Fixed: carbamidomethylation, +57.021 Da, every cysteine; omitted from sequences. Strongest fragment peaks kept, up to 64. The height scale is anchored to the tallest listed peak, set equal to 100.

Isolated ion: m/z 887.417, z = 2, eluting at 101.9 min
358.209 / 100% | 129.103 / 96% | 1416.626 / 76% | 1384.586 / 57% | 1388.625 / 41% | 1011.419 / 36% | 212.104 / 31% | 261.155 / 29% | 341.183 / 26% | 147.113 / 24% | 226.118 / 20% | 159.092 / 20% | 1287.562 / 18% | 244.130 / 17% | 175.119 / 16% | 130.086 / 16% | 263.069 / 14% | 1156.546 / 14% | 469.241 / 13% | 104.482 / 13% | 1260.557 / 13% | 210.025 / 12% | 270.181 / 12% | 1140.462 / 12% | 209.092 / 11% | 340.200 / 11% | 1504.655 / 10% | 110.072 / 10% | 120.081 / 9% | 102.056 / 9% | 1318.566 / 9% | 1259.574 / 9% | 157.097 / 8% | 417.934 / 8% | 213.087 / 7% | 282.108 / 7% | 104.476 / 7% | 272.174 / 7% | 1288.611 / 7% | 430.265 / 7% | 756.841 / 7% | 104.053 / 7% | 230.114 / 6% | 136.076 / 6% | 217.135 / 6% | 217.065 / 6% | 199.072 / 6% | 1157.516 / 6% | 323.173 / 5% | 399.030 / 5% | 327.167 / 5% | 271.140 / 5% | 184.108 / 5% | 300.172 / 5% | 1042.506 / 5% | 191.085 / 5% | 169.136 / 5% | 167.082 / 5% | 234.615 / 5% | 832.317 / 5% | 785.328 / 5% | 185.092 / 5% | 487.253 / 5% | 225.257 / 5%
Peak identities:
  358.209 y3+
  129.103 a2+
  1416.626 b12+
  1388.625 a12+
  212.104 PN internal
  261.155 y2+
  341.183 y3-NH3+
  147.113 y1+
  159.092 immonium W
  1287.562 b11+
  244.130 y2-NH3+
  130.086 y1-NH3+
  1156.546 b10+
  469.241 y4-H2O+
  270.181 b3+
  340.200 y3-H2O+
  1504.655 y12+
  102.056 immonium E
  1318.566 y11+
  157.097 b2+
  272.174 IW-CO internal
  104.053 immonium M
  184.108 PN-CO internal
  300.172 IW internal
  1042.506 b9+
  487.253 y4+
Peptide call: GVIWEGRDENMEPNK
Posterior probability: 99%
Modifications: none; Chemical formula: C75H116N22O26S; Calculated monoisotopic mass: 1772.8152 Da; Residues the ladder does not order: G1-V2, E5-E9
Probable co-eluting peptide: M(ox)DKPFEPECSFSER, 2+, precursor 887.88. Ions: y1+ 175.119, b2+ 263.069, y6+ 785.328, y8+ 1011.419, y9+ 1140.462, y11+ 1384.586

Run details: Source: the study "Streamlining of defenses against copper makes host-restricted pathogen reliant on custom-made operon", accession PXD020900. Sample from Bordetella bronchiseptica. Recorded for this sample: material: cells; medium: Stainer-Scholte medium. The peptides come from proteins digested with trypsin. Which instrument? Q Exactive.